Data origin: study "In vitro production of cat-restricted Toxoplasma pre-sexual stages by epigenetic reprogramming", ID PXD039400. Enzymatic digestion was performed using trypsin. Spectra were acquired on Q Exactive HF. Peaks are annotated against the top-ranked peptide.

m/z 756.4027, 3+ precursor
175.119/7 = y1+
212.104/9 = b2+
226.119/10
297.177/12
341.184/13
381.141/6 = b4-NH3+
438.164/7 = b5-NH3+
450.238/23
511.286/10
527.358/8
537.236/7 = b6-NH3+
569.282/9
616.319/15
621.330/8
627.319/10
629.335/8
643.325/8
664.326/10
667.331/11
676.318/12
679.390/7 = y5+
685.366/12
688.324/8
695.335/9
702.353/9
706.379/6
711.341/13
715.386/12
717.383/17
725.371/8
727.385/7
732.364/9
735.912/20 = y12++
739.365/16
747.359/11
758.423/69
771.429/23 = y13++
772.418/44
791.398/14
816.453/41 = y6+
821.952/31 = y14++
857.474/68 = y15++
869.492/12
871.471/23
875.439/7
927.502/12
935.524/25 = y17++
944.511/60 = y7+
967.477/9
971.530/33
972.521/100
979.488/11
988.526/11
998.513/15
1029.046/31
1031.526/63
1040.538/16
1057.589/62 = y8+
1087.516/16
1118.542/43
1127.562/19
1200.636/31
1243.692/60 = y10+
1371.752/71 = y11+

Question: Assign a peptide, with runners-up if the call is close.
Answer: NPDAGVATAVQSVIQHQTFKR (confidence 99%)
Probably mixed in: GPAVGIDLGTTYSC[Carbamidomethyl]VGVFQHGK, charge 3, m/z 755.04; its peaks: b3+ 226.12, y5+ 616.32, y6+ 715.39, y10+ 1118.54